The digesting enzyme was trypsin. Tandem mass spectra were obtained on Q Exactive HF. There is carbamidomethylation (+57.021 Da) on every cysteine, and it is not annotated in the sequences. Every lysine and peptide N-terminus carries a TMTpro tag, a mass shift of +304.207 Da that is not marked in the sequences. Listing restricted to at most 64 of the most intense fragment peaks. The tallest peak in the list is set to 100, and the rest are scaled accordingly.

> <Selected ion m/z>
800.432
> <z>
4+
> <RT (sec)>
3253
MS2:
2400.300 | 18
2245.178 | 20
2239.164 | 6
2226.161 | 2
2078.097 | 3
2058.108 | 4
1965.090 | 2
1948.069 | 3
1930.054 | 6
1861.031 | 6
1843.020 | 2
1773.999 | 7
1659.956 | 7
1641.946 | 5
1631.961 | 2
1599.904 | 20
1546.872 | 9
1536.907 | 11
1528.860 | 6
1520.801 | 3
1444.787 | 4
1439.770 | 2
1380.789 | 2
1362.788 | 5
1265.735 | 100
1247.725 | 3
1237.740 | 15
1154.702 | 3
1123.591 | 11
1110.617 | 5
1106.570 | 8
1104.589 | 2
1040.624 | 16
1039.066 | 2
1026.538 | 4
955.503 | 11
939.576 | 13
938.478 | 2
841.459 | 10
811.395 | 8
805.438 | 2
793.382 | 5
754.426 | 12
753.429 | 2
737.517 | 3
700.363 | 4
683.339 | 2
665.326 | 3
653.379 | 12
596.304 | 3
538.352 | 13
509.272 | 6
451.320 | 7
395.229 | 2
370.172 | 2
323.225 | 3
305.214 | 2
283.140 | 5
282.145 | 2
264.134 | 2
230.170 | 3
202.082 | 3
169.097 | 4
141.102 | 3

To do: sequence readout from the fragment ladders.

Since the precursor at m/z 800.432 has charge 4+, its neutral mass is 3197.699 Da.

We read the y series from the C-terminus, starting from water plus a proton (19.018):
y1 451.320: +432.302 = K(+304.21)
y2 538.352: +87.032 = S
y3 653.379: +115.027 = D
y4 754.426: +101.047 = T
y5 841.459: +87.033 = S
y6 955.503: +114.044 = N
y7 1026.538: +71.035 = A
y8 1123.591: +97.053 = P
Step from the last y ion to MH+: 2075.12 = a stretch of undetermined residues

From the N-terminus, the b series, with one proton (1.007) as its origin:
b1 737.517: +736.510 = K(+304.21) with the terminal +304.21
b3 939.576: +202.059 = a gap that could be A + M, or D + S
b4 1040.624: +101.048 = T
b6 1265.735: +225.111 = a gap that could be P + Q
b7 1362.788: +97.053 = P
b9 1546.872: +184.084 = a gap that could be P + S
b10 1659.956: +113.084 = L/I
b11 1773.999: +114.043 = N
b12 1861.031: +87.032 = S
b13 1948.069: +87.038 = S

Across the two ladders, b 1948.069 to the complement of y 1123.591: 128.05 = Q

Sequence with mass gaps: K[202.059]T[225.111]P[184.084]LNSSQPANSTDSK. Each L may be isoleucine.

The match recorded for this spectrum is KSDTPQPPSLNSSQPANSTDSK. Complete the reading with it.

- SD: calculated 202.059, observed 202.059
- PQ: calculated 225.111, observed 225.111
- PS: calculated 184.085, observed 184.084
The peptide's calculated mass is 3197.699 Da.

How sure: 0.99
Fragment matches:
451.320: y(1) +K
538.352: y(2) +S
653.379: y(3) +D
754.426: y(4) +T
841.459: y(5) +S
955.503: y(6) +N
1026.538: y(7) +A
1123.591: y(8) +P
737.517: b(1) +K
939.576: b(3) +SD
1040.624: b(4) +T
1265.735: b(6) +PQ
1362.788: b(7) +P
1546.872: b(9) +PS
1659.956: b(10) +L
1773.999: b(11) +N
1861.031: b(12) +S
1948.069: b(13) +S
938.478: y(6)-NH3
1106.570: y(8)-NH3
1247.725: b(6)-H2O
1528.860: b(9)-H2O
1641.946: b(10)-H2O
1843.020: b(12)-H2O
1930.054: b(13)-H2O
2058.108: b(14)-H2O
1237.740: a(6)
1631.961: a(10)
141.102: internal PA-CO
169.097: internal PA
202.082: internal NS
264.134: internal PPS-H2O
282.145: internal PPS
283.140: internal PAN
370.172: internal PANS
395.229: internal PPSL
509.272: internal PPSLN
596.304: internal PPSLNS
305.214: intact tag